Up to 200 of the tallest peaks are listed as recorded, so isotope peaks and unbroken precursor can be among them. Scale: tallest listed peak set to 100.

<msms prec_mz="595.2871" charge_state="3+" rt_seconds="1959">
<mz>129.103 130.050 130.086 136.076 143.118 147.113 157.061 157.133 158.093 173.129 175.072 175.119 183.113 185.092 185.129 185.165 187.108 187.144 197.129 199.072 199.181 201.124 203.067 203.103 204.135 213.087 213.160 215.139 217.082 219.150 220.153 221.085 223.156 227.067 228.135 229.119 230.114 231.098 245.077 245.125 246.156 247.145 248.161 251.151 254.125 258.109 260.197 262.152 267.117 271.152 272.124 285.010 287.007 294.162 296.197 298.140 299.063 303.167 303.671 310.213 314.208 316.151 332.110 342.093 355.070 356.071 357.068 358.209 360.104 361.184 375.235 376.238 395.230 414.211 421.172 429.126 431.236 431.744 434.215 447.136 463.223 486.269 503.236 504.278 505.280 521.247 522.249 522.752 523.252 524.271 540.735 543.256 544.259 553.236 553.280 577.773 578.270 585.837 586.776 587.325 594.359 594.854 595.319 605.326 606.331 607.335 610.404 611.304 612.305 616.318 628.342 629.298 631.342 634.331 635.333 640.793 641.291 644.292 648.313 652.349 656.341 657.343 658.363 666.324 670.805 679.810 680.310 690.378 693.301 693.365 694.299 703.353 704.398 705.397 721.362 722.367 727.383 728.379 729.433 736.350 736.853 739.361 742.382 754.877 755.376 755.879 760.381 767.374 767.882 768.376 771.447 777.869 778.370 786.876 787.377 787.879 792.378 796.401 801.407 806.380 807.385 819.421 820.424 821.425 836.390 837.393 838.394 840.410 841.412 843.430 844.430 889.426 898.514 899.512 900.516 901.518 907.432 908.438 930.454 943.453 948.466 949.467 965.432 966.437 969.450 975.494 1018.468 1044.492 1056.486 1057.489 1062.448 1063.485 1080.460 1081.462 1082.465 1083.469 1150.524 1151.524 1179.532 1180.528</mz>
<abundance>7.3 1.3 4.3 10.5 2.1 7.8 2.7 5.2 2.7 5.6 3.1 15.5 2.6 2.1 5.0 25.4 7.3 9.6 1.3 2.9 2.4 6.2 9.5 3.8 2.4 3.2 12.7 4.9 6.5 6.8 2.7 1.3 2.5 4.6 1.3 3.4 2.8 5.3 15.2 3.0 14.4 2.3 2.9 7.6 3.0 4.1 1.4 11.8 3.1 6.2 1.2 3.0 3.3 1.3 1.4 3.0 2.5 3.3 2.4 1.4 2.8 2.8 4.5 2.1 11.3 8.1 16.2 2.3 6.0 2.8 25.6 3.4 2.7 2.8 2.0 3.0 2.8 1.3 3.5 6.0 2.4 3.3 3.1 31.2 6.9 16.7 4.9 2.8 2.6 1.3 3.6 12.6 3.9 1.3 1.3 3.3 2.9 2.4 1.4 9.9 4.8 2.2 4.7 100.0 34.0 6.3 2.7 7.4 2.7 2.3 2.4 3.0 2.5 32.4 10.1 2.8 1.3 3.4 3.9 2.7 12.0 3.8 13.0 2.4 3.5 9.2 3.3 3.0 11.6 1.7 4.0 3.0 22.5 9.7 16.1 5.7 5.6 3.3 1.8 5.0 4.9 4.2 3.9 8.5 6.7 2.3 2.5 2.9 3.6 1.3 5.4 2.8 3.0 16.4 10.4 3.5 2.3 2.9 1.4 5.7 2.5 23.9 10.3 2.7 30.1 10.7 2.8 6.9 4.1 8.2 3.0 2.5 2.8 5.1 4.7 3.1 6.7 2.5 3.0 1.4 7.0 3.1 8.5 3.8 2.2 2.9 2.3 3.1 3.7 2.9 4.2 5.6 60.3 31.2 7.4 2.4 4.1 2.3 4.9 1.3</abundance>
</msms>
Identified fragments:
175.119 → y1 +R
262.152 → y2 +S
375.235 → y3 +L
504.278 → y4 +E
605.326 → y5 +T
303.167 → y5++
704.398 → y6 +V
819.421 → y7 +D
948.466 → y8 +E
1063.485 → y9 +D
1150.524 → y10 +S
271.152 → b2 +NR
434.215 → b3 +Y
521.247 → b4 +S
634.331 → b5 +I
721.362 → b6 +S
361.184 → b6++
836.390 → b7 +D
965.432 → b8 +E
1080.460 → b9 +D
540.735 → b9++
1179.532 → b10 +V
640.793 → b11++ +T
158.093 → y1-NH3
245.125 → y2-NH3
358.209 → y3-NH3
486.269 → y4-H2O
294.162 → y5-H2O++
801.407 → y7-H2O
930.454 → y8-H2O
254.125 → b2-NH3
503.236 → b4-H2O
616.318 → b5-H2O
703.353 → b6-H2O
1062.448 → b9-H2O
693.365 → a6
173.129 → SI-CO internal
175.072 → SD-CO internal
183.113 → SI-H2O internal
201.124 → SI internal
203.067 → SD internal
203.103 → TE-CO internal
213.087 → TE-H2O internal
217.082 → DE-CO internal
227.067 → DE-H2O internal
231.098 → TE internal
245.077 → DE internal
298.140 → ISD-H2O internal
316.151 → ISD internal
332.110 → SDE internal
342.093 → DED-H2O internal
360.104 → DED internal
447.136 → SDED internal
136.076 → Imm-Y
303.671 → y5++ M+1
376.238 → y3 M+1
505.280 → y4 M+1
522.249 → b4 M+1
523.252 → b4 M+2
606.331 → y5 M+1
607.335 → y5 M+2
635.333 → b5 M+1
641.291 → b11++ M+1
705.397 → y6 M+1
722.367 → b6 M+1
820.424 → y7 M+1
821.425 → y7 M+2
837.393 → b7 M+1
838.394 → b7 M+2
949.467 → y8 M+1
966.437 → b8 M+1
1081.462 → b9 M+1
1082.465 → b9 M+2
1083.469 → b9 M+3
1151.524 → y10 M+1
1180.528 → b10 M+1
Best match: NRYSISDEDVTELSR - 99%
Formula: C73H118N22O30
Error: +0.6 ppm
Protein: Phosphoenolpyruvate synthase (ppsA, Q0KA33)
Protein's organism: Cupriavidus necator
Observed mass: 1782.839 Da
Stretches of unproven order: N1-R2

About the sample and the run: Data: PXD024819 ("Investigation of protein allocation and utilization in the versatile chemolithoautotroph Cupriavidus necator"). Organism of origin: Cupriavidus necator H16. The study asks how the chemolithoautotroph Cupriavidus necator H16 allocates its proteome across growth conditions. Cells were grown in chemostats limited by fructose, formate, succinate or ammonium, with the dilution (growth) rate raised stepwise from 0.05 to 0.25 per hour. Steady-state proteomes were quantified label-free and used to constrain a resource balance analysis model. Recorded for this sample: strain: H16 (DSM 428); genome: GCA_000009285.2; material: whole cells; setting: chemostat steady state; medium: minimal medium, ammonium limitation (fructose carbon source); dilution rate: 0.25 per hour. The proteins underwent trypsin digestion. Fragment spectra were generated by HCD and measured on Q Exactive HF.